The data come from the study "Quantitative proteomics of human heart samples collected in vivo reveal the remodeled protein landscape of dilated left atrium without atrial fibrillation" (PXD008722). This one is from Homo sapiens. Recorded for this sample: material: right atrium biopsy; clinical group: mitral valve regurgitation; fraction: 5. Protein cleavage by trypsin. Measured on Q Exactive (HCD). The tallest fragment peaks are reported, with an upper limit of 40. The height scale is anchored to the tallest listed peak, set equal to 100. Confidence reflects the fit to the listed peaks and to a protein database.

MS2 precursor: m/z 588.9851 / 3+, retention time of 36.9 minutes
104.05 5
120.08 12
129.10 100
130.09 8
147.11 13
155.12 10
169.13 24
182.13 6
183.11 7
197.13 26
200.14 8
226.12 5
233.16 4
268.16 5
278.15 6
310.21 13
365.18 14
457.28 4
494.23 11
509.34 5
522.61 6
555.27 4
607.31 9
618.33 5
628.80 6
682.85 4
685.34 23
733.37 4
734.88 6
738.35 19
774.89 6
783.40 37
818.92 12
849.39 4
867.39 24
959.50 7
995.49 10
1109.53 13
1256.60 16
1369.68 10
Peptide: KAPVLFNKEMIESMK
P(correct): 99%
Could also be: n/a
Chemical formula: C79H133N19O22S2
Precursor mass error: +1.2 ppm
Intensity explained: 92%
Backbone bonds with an ion: 14 of 14
Measured neutral mass: 1763.933 Da
Residues the ladder does not order: none
Matched peaks:
104.05,immonium M
120.08,immonium F
129.10,y1-H2O
130.09,y1-NH3
147.11,y1
169.13,PV-CO internal
182.13,b2-H2O
183.11,b2-NH3
197.13,PV internal
200.14,b2
268.16,APV internal
278.15,y2
310.21,PVL internal
365.18,y3
457.28,PVLF internal
494.23,y4
509.34,b5
522.61,y13(3+)
555.27,y9(2+)
607.31,y5
628.80,y10(2+)
685.34,y11(2+)
734.88,y12(2+)
738.35,y6
774.89,y13-NH3(2+)
783.40,y13(2+)
818.92,y14(2+)
849.39,y7-H2O
867.39,y7
995.49,y8
1109.53,y9
1256.60,y10
1369.68,y11